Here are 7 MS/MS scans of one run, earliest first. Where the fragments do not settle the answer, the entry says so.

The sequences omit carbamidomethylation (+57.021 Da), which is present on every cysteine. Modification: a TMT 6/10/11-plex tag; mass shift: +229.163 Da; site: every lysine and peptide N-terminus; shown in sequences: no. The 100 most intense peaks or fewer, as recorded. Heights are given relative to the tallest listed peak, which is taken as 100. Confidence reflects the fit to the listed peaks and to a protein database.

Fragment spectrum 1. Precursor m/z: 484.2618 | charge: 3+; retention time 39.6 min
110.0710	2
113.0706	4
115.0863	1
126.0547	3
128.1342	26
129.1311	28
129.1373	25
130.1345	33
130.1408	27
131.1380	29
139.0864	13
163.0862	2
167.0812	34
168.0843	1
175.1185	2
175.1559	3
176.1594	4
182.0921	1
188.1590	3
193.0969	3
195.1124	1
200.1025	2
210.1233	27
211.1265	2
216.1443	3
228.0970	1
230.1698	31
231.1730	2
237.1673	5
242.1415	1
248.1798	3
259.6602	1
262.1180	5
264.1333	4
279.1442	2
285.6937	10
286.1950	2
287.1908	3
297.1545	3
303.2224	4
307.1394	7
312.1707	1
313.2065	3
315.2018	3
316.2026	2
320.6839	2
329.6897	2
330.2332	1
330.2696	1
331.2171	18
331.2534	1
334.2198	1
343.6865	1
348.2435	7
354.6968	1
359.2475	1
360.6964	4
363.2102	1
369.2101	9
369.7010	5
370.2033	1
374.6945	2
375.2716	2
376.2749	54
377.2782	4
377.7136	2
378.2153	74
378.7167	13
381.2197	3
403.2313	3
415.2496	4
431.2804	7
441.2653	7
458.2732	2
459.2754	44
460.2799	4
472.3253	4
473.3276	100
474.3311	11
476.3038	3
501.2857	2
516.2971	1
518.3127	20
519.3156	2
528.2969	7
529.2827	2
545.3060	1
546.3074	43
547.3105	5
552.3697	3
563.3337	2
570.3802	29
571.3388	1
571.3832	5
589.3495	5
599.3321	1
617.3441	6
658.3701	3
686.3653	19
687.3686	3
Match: TQSAS[Phospho]PPPK - 99%
Formula: C55[13C]8H106N13[15N]2O21P
Error: +0.1 ppm
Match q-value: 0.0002
Protein: LINE-1 retrotransposable element ORF1 protein (L1RE1, Q9UN81)
Peak annotations:
  128.13 tag reporter
  129.13 tag reporter
  129.14 tag reporter
  130.13 tag reporter
  130.14 tag reporter
  131.14 tag reporter
  195.11 int(PP)
  230.17 whole tag
  231.17 whole tag 13C
  237.17 y2(2+)
  285.69 y3(2+)
  286.20 y3(2+) 13C
  303.22 a1
  331.22 b1
  334.22 y4(2+)
  359.25 y1-17
  376.27 y1
  377.28 y1 13C
  431.28 a2
  441.27 b2-18
  459.28 b2
  460.28 b2 13C
  473.33 y2
  474.33 y2 13C
  518.31 a3
  519.32 a3 13C
  528.30 b3-18
  529.28 b3-17
  546.31 b3
  547.31 b3 13C
  552.37 y3-18
  570.38 y3
  571.38 y3 13C
  589.35 a4
  599.33 b4-18
  617.34 b4
  686.37 b5-98
  687.37 b5-98 13C

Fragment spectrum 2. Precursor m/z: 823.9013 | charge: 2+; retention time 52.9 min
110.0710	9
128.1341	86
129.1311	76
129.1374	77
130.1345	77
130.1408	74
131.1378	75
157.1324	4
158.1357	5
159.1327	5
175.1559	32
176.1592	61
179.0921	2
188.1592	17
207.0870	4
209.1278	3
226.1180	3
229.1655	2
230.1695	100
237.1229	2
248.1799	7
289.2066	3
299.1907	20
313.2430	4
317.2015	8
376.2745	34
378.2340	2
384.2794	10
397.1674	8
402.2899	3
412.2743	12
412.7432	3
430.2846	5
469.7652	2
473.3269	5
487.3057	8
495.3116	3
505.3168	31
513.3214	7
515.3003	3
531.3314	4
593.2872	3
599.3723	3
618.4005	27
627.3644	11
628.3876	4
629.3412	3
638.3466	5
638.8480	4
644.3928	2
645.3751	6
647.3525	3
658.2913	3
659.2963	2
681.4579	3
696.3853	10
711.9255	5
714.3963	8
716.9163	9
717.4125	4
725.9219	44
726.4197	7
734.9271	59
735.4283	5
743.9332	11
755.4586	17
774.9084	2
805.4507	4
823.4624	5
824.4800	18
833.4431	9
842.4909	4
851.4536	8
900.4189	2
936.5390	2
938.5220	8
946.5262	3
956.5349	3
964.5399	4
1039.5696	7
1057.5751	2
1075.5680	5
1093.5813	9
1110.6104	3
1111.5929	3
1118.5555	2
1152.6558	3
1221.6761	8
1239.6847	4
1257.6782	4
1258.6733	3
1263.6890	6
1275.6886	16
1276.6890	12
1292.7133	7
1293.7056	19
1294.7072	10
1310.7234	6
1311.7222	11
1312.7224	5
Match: S[Phospho]LTNS[Phospho]HLEK - 98%
Formula: C59[13C]8H115N15[15N]2O26P2
Error: -0.2 ppm
Protein: Sodium-coupled neutral amino acid symporter 1 (SLC38A1, Q9H2H9)
Peak annotations:
  110.07 H immonium
  128.13 tag reporter
  129.13 tag reporter
  129.14 tag reporter
  130.13 tag reporter
  130.14 tag reporter
  131.14 tag reporter
  230.17 whole tag
  376.27 y1
  378.23 y4(2+)
  397.17 b1
  412.27 b2-98
  412.74 y5-98(2+)
  469.77 y6-98(2+)
  487.31 y2-18
  505.32 y2
  513.32 b3-98
  593.29 b3-18
  618.40 y3
  627.36 b4-98
  755.46 y4
  774.91 prec-98(2+)
  938.52 y6-98
  1039.57 y7-98
  1152.66 y8-98

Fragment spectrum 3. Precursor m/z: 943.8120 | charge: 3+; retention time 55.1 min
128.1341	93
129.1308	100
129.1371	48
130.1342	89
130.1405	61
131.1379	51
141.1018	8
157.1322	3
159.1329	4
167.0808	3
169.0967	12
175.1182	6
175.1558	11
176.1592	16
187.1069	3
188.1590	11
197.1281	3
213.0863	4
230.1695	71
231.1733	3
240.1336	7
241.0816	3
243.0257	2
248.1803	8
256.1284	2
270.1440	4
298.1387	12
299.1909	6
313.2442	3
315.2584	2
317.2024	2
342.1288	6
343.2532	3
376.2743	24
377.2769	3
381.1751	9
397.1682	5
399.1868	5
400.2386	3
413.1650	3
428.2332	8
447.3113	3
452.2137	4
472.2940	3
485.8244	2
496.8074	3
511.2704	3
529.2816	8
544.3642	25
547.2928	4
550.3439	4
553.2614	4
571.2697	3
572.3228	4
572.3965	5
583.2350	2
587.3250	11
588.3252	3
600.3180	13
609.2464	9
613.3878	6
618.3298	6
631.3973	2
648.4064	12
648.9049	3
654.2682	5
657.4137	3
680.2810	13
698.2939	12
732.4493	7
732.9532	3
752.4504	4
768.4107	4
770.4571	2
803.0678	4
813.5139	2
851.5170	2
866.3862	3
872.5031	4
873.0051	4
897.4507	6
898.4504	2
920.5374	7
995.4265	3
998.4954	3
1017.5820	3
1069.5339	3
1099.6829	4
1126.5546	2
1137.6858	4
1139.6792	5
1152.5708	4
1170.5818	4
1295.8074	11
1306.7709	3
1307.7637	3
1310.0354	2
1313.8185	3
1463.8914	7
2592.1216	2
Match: S[Phospho]ETAPAETATPAPVEKS[Phospho]PAK - 99%
Formula: C109[13C]12H202N25[15N]3O44P2
Error: -2.7 ppm
Protein: Histone H1.5 (H1-5, P16401)
Peak annotations:
  128.13 tag reporter
  129.13 tag reporter
  129.14 tag reporter
  130.13 tag reporter
  130.14 tag reporter
  131.14 tag reporter
  230.17 whole tag
  231.17 whole tag 13C
  240.13 int(APA)
  270.14 int(TAP)
  298.14 int(PAE)
  376.27 y1
  377.28 y1 13C
  397.17 b1
  399.19 int(ETAP)
  428.23 b2-98
  447.31 y2
  485.82 y5-98(2+)
  529.28 b3-98
  544.36 y3
  550.34 y6-98(2+)
  571.27 int(PAETAT)
  600.32 b4-98
  609.25 b3-18
  613.39 y4-98
  648.41 y8-98(2+)
  648.90 y8-98(2+) 13C
  680.28 b4-18
  698.29 b4
  732.45 y10-98(2+)
  732.95 y10-98(2+) 13C
  768.41 b6-98
  851.52 int(PAPVEK)
  866.39 b6
  897.45 b7-98
  898.45 b7-98 13C
  995.43 b7
  998.50 b8-98
  1017.58 y16-98(2+)
  1069.53 b9-98
  1099.68 y6-98
  1170.58 b10-98
  1295.81 y8-98
  1463.89 y10-98

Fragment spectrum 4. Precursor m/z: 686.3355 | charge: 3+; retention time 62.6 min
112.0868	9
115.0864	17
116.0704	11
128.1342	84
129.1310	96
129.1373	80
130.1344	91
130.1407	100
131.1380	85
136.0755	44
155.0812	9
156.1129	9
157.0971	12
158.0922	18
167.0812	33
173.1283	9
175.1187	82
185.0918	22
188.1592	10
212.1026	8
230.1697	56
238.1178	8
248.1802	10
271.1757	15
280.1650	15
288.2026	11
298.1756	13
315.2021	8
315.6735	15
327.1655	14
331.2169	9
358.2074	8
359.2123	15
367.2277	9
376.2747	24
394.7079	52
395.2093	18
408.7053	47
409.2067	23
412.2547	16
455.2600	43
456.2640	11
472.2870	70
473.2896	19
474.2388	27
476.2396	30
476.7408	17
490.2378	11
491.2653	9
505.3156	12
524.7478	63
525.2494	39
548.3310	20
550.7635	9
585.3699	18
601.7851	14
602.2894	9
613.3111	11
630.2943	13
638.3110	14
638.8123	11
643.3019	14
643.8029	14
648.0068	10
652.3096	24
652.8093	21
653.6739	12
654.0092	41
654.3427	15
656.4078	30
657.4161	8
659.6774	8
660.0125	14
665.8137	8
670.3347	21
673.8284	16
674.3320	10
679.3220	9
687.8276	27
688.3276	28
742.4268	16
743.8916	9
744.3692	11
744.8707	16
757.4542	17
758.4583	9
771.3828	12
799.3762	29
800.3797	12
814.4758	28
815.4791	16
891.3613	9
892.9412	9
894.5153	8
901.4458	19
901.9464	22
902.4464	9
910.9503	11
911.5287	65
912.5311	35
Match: EDRGEYS[Phospho]PGTALPSLR - 99%
Formula: C82[13C]4H139N23[15N]O32P
Error: +0.8 ppm
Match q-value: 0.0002
Protein: Transcription factor SOX-7 (SOX7, Q9BT81)
Peak annotations:
  112.09 R-17 immonium
  128.13 tag reporter
  129.13 tag reporter
  129.14 tag reporter
  130.13 tag reporter
  130.14 tag reporter
  131.14 tag reporter
  136.08 Y immonium
  155.08 int(PG)
  157.10 int(PS-28)
  158.09 y1-17
  167.08 int(PS-18)
  175.12 y1
  185.09 int(PS)
  230.17 whole tag
  271.18 y2-17
  280.17 int(LPS-18)
  288.20 y2
  298.18 int(LPS)
  315.67 b3(2+)
  327.17 int(PGTA)
  331.22 a1
  358.21 y3-17
  359.21 b1
  408.71 b5(2+)
  409.21 b5(2+) 13C
  455.26 y4-17
  456.26 y4-17 13C
  472.29 y4
  473.29 y4 13C
  474.24 b2
  490.24 b6(2+)
  524.75 b7-98(2+)
  525.25 b7-98(2+) 13C
  585.37 y5
  601.79 b9-98(2+)
  602.29 b9-98(2+) 13C
  613.31 b3-17
  652.31 b10-98(2+)
  652.81 b10-98(2+) 13C
  653.67 prec-98(3+)
  656.41 y6
  657.42 y6 13C
  670.33 b4-17
  744.37 b12-98(2+)
  744.87 b12-98(2+) 13C
  757.45 y7
  758.46 y7 13C
  799.38 b5-17
  800.38 b5-17 13C
  814.48 y8
  815.48 y8 13C
  911.53 y9
  912.53 y9 13C

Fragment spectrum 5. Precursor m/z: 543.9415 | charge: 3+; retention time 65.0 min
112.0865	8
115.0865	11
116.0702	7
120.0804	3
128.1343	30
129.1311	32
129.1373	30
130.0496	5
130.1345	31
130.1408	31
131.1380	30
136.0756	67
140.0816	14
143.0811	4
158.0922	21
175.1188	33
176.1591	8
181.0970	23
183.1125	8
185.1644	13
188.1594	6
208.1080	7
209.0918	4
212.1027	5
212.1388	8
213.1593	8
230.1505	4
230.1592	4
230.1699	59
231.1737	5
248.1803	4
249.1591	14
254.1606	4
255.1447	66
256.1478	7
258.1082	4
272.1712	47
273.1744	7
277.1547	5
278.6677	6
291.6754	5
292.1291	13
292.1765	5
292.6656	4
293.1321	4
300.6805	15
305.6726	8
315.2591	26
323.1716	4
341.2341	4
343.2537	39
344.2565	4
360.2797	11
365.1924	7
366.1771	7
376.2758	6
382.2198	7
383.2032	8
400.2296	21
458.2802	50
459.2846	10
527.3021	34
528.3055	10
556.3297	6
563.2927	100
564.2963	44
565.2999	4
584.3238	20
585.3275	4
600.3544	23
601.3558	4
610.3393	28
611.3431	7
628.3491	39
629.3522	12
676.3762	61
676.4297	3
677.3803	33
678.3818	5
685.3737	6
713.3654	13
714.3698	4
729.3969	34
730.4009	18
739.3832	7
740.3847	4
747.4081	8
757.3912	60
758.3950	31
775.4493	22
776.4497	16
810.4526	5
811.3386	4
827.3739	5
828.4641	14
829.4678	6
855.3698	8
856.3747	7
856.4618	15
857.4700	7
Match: IDS[Phospho]TEVIYQPR - 70%; else IDST[Phospho]EVIYQPR - 30%
Localization is not certain.
Protein: Serine/threonine-protein kinase STK11 (STK11, Q15831)
Peak annotations (first sequence):
  112.09 R-17 immonium
  128.13 tag reporter
  129.13 tag reporter
  129.14 tag reporter
  130.13 tag reporter
  130.14 tag reporter
  131.14 tag reporter
  136.08 Y immonium
  158.09 y1-17
  175.12 y1
  185.16 int(VI-28)
  213.16 int(VI)
  230.17 whole tag
  231.17 whole tag 13C
  249.16 int(IY-28)
  254.16 y2-18
  255.14 y2-17
  256.15 y2-17 13C
  272.17 y2
  273.17 y2 13C
  277.15 int(IY)
  292.13 int(YQ)
  293.13 int(YQ) 13C
  315.26 a1
  343.25 b1
  344.26 b1 13C
  382.22 y3-18
  383.20 y3-17
  400.23 y3
  458.28 b2
  459.28 b2 13C
  527.30 b3-98
  528.31 b3-98 13C
  563.29 y4
  564.30 y4 13C
  565.30 y4 13C2
  628.35 b4-98
  629.35 b4-98 13C
  676.38 y5
  677.38 y5 13C
  678.38 y5 13C2
  757.39 b5-98
  758.40 b5-98 13C
  775.45 y6
  776.45 y6 13C
  827.37 a5
  855.37 b5
  856.37 b5 13C
  856.46 b6-98
  857.47 b6-98 13C

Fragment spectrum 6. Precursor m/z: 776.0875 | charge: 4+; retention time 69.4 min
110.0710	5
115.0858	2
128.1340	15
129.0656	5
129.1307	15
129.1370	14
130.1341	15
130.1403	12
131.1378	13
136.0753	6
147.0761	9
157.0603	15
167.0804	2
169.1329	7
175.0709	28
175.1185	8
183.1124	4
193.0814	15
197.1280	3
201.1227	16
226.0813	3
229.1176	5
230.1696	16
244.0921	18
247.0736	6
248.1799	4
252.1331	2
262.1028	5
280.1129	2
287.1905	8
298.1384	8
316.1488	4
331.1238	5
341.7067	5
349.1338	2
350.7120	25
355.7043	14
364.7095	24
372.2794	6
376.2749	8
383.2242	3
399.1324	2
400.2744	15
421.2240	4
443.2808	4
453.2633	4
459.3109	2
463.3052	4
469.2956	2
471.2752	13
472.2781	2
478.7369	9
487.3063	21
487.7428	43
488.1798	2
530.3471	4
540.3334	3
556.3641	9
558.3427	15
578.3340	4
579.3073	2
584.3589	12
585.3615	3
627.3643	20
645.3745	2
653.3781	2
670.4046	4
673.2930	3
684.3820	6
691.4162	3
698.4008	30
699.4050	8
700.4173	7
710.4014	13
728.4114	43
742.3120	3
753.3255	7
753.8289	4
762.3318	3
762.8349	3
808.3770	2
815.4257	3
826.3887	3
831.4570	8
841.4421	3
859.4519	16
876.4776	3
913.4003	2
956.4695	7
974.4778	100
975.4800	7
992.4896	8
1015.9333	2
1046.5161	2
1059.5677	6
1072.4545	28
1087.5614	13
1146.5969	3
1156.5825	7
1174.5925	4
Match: GPSLNPVLDY[Phospho]DHGSRSQES[Phospho]GYYDR - 55%; else GPSLNPVLDYDHGSRS[Phospho]QES[Phospho]GYYDR - 10%; else GPSLNPVLDY[Phospho]DHGSRS[Phospho]QESGYYDR - 10%; else GPSLNPVLDY[Phospho]DHGS[Phospho]RSQESGYYDR - 5%; else other - 20%
Localization is not certain.
Peak annotations (first sequence):
  110.07 H immonium
  128.13 tag reporter
  129.13 tag reporter
  129.14 tag reporter
  130.13 tag reporter
  130.14 tag reporter
  131.14 tag reporter
  136.08 Y immonium
  175.12 y1
  230.17 whole tag
  287.19 b1
  443.28 a3
  453.26 b3-18
  471.28 b3
  472.28 b3 13C
  556.36 a4
  584.36 b4
  585.36 b4 13C
  670.40 a5
  673.29 y5
  698.40 b5
  699.41 b5 13C
  742.31 y6-98
  762.33 y13-98(2+)
  762.83 y13-98(2+) 13C

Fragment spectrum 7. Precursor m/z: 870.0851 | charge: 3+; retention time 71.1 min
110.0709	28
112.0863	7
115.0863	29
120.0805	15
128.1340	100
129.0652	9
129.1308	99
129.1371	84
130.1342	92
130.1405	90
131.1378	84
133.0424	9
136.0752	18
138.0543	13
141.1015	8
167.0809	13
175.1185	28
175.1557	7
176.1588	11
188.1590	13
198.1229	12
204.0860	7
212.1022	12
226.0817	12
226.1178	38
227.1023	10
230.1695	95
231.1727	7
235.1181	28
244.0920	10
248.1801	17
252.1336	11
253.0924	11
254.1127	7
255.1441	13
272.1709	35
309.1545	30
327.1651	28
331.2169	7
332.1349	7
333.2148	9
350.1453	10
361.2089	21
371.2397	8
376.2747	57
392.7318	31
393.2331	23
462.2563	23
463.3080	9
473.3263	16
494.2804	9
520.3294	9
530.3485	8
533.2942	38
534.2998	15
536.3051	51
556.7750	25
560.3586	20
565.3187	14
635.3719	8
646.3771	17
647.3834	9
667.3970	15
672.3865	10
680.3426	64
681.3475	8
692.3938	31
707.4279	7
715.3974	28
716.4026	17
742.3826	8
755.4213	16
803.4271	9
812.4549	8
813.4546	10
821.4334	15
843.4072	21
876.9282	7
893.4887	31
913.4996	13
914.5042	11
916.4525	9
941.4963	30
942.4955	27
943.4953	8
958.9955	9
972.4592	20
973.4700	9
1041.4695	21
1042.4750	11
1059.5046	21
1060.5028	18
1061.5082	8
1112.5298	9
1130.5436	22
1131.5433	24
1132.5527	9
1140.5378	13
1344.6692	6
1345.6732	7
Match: MTAIS[Phospho]PEPQTLASTEQNEVPR - 99%
Formula: C104[13C]4H180N28[15N]O41PS
Error: -4.6 ppm
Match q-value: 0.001
Protein: Zinc finger protein 483 (ZNF483, Q8TF39)
Peak annotations:
  112.09 R-17 immonium
  128.13 tag reporter
  129.13 tag reporter
  129.14 tag reporter
  130.13 tag reporter
  130.14 tag reporter
  131.14 tag reporter
  175.12 y1
  230.17 whole tag
  231.17 whole tag 13C
  255.14 y2-17
  272.17 y2
  309.15 int(PQT-18)
  327.17 int(PQT)
  333.21 a1
  361.21 b1
  371.24 y3
  462.26 b2
  533.29 b3
  534.30 b3 13C
  646.38 b4
  647.38 b4 13C
  715.40 b5-98
  716.40 b5-98 13C
  742.38 y6
  812.45 b6-98
  941.50 b7-98
  942.50 b7-98 13C
  943.50 b7-98 13C2
  1059.50 y9
  1060.50 y9 13C
  1061.51 y9 13C2
  1112.53 y10-18
  1130.54 y10
  1131.54 y10 13C
  1132.55 y10 13C2
  1344.67 y12
  1345.67 y12 13C

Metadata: Sampled organism(s): Homo sapiens. Experimental condition: strain: KKU-213; material: biliary tract cancer cells; extract: IMAC phosphopeptide enrichment. Proteins were proteolysed with trypsin. MS instrument: Q Exactive.